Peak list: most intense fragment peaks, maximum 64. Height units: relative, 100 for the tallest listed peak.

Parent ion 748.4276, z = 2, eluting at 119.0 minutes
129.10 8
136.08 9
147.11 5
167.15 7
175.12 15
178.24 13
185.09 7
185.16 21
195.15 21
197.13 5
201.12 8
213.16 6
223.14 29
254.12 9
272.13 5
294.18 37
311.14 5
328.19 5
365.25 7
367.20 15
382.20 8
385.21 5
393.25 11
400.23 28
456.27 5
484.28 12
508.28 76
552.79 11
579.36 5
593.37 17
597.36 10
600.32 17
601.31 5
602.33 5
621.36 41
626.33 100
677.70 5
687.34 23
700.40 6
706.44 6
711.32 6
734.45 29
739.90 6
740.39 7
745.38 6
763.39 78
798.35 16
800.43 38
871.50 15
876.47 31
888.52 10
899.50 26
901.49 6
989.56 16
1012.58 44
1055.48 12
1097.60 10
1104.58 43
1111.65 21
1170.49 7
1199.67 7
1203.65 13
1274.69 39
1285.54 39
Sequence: SPSLVLVISGSPSPR
Confidence: 0.99
Monoisotopic mass: 1494.8406 Da; Error: +0.0 ppm; Share of listed intensity explained: 20%; Precursor neutral mass: 1494.841 Da
Peak annotations:
175.12 → y1+
185.09 → b2+
254.12 → b3-H2O+
272.13 → b3+
367.20 → b4-H2O+
385.21 → b4+
484.28 → b5+
579.36 → b6-H2O+
597.36 → b6+
687.34 → y7+
800.43 → y8+
899.50 → y9+
1012.58 → y10+
1111.65 → y11+

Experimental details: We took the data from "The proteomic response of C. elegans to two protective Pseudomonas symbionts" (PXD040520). Sample: Caenorhabditis elegans. About 1,500 worms per replicate were lysed with SDS/guanidinium buffer, sonicated with glass beads, reduced, alkylated and digested by SP3. Label-free DDA HCD nanoLC-MS/MS used a 2 h gradient on a 50 cm C18 column with an Orbitrap Fusion Lumos. The sample: material: whole body; genotype: wild type; treatment: Pseudomonas lurida MYb11; time: 12 h post L4 (young adult); medium: peptone-free medium plates. Protease: trypsin. Acquisition: HCD on Orbitrap Fusion Lumos.